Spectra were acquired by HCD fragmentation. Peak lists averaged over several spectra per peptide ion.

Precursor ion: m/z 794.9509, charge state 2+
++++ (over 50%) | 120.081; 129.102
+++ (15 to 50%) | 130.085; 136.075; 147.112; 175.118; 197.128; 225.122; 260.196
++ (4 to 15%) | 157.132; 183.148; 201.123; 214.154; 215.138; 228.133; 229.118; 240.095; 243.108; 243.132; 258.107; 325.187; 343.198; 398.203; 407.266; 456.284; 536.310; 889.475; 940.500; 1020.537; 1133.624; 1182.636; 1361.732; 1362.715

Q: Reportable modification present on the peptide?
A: Modifications to report: none.

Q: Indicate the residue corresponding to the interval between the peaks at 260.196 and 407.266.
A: Between the peaks lies a gap of 147.070, matching phenylalanine (F), for which the residue mass is 147.068.

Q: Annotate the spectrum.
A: y1 at 147.112 | y2 at 260.196 | y3 at 407.266 | y4 at 536.310 | y8 at 1020.537 | y9 at 1133.624 | y11 at 1361.732 | b3 at 343.198 | b4 at 456.284 | b8 at 940.500 | b10 at 1182.636 | y1-H2O at 129.102 | y1-NH3 at 130.085 | y7-NH3 at 889.475 | b3-H2O at 325.187 | internal DL-CO at 201.123 | internal EI-CO at 215.138 | internal EI-H2O at 225.122 | internal LN at 228.133 | internal DL at 229.118 | internal QE-H2O at 240.095 | internal NQ at 243.108 | internal EI at 243.132 | internal QE at 258.107 | immonium F at 120.081 | y11 M+1 at 1362.715

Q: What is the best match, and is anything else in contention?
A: KVDLLNQEIEFLK
Assignment confidence: 0.99
Runners-up: nothing close